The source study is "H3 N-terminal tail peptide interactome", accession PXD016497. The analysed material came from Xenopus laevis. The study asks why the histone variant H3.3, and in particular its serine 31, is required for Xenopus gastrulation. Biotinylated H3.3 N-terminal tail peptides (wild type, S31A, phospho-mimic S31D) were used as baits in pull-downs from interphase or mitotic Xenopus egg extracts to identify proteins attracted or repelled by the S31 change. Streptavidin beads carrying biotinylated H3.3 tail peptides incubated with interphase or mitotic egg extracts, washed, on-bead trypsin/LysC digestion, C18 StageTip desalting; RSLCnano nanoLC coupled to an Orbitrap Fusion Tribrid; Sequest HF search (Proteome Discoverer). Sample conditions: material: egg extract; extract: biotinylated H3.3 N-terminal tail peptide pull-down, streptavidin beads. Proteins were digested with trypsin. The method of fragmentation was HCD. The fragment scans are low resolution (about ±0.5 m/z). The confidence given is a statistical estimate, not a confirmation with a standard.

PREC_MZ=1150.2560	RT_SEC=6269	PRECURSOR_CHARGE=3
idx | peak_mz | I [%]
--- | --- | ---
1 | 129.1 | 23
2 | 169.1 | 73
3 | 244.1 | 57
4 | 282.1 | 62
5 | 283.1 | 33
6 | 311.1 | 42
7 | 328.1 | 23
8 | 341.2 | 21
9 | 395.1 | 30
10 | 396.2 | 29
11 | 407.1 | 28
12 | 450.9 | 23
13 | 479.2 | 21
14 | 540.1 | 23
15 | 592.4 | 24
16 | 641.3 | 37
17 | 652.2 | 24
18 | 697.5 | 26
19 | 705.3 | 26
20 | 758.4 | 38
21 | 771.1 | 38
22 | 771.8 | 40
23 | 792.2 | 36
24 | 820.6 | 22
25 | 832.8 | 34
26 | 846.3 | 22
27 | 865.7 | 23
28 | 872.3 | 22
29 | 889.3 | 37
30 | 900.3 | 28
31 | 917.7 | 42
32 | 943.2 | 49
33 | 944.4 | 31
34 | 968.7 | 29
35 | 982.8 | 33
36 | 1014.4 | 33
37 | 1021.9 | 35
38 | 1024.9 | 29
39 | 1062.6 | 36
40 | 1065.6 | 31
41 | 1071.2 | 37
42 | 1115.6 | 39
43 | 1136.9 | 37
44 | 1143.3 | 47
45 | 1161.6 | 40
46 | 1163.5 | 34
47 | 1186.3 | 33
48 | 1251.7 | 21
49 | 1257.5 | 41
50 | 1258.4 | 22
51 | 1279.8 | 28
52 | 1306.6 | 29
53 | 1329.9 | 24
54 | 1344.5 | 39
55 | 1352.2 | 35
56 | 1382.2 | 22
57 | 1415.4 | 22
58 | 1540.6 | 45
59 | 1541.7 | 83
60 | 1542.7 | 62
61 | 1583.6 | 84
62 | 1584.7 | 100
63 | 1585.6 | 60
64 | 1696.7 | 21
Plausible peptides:
  VIQAQTTFSANPVNPAILPAASAATAQYGGMYPK	0.99
Precursor error: -1.0 ppm; Cleavages seen: 18 of 33; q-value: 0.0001; Protein: MGC81274 protein (sdcbp.L, Q66JA3); Neutral mass: 3447.746 Da; Residues the ladder does not order: V1-Q3, A4-Q5, T7-F8, S9-N11, P12-A16, P19-A20, Q27-Y28, G29-M31, P33-K34
Annotated peaks: y(16)+ iso1 (1584.7), y(16)+ (1583.6), y(2)+ (244.1), y(8)+ (943.2), y(12)+ (1257.5), b(11)+ (1161.6), y(13)+ (1344.5), y(10)+ (1115.6), b(6)+ (641.3), b(8)+ (889.3), y(9)+ (1014.4), y(11)+ (1186.3), b(4)-NH3+ (395.1), y(3)+ (407.1), y(6)+ (652.2), y(1)-H2O+ (129.1), b(5)+ (540.1), b(8)-NH3+ (872.3), y(14)+ (1415.4), b(16)++ (820.6), y(12)+ iso1 (1258.4), b(3)+ (341.2), y(17)+ (1696.7)